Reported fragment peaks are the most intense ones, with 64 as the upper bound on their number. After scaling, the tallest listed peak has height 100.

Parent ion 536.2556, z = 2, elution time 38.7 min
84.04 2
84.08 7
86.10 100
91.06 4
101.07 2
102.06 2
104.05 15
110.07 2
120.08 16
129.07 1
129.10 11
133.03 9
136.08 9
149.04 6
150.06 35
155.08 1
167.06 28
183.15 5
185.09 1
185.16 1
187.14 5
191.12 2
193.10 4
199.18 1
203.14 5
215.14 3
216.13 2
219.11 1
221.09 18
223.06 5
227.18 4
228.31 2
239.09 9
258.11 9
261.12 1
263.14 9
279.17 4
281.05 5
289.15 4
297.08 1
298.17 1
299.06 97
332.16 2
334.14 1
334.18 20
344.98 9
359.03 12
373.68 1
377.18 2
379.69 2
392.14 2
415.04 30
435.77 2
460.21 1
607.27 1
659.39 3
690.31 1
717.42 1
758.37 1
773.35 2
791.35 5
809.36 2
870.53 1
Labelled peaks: 150.06 (y1) | 263.14 (y2) | 216.13 (b2) | 460.21 (b4) | 607.27 (b5) | 809.36 (b7) | 690.31 (b6-H2O) | 791.35 (b7-H2O) | 392.14 (DEF internal) | 84.04 (imm(E-H2O)) | 84.08 (imm(K-NH3)) | 86.10 (imm(L/I)) | 102.06 (imm(E)) | 104.05 (imm(M)) | 120.08 (imm(F))
Possible sequences:
  SKDEFTTLM (prob. 75%)
Neutral mass: 1070.497 Da

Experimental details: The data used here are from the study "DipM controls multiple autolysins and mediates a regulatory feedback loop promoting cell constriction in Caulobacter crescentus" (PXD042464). Source organism: Caulobacter vibrioides. The study maps protein interaction partners of the cell-division regulator DipM and its autolysin targets in Caulobacter crescentus by crosslinking co-immunoprecipitation and mass spectrometry. These runs belong to the SdpA-FLAG bait experiment, in which the FLAG-tagged lytic transglycosylase SdpA is compared with an untagged SdpA control strain. Sample details: strain: NA1000 derivative; material: cells; extract: anti-FLAG co-immunoprecipitation after formaldehyde crosslinking. The digestion used trypsin. Fragment spectra were generated by HCD and measured on Q Exactive Plus.